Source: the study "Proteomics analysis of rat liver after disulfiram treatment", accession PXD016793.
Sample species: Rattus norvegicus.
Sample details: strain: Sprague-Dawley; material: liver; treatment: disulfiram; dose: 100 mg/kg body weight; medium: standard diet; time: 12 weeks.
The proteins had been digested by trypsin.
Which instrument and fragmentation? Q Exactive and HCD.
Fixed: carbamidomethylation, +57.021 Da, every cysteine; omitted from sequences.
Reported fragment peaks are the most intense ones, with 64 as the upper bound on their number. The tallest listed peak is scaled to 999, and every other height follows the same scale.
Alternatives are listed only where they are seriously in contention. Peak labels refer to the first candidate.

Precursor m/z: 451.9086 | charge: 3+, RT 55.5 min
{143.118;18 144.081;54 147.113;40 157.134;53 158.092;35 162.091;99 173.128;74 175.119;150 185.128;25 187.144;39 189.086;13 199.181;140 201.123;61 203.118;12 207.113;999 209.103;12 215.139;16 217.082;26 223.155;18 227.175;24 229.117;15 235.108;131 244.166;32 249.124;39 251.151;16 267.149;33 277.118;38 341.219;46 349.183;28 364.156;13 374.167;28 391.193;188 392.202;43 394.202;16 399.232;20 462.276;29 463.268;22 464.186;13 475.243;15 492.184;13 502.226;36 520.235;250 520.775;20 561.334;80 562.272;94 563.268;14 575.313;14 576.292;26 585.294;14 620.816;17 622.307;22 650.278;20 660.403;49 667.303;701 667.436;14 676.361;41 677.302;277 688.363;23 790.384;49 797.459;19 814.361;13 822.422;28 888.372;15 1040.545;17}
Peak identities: {"175.119": "y1", "349.183": "y3", "561.334": "y5", "660.403": "y6", "797.459": "y7", "399.232": "y7(2+)", "463.268": "y9(2+)", "1040.545": "y10", "520.775": "y10(2+)", "585.294": "y11(2+)", "620.816": "y12(2+)", "185.128": "b2", "158.092": "y1-NH3", "576.292": "y11-H2O(2+)", "157.134": "a2"}
Assignment: LAEDGAHVVISSR
Reliability: very likely, 90%
PTMs: none
Calculated mass: 1352.7048 Da
Backbone bonds with an ion: 9 of 12
Protein: Dehydrogenase/reductase SDR family member 4 (Dhrs4, Q8VID1)
Residues: 53-65
Species: Rattus norvegicus
Observed mass: 1352.704 Da
Order not shown by the fragments: G5-A6, V9-I10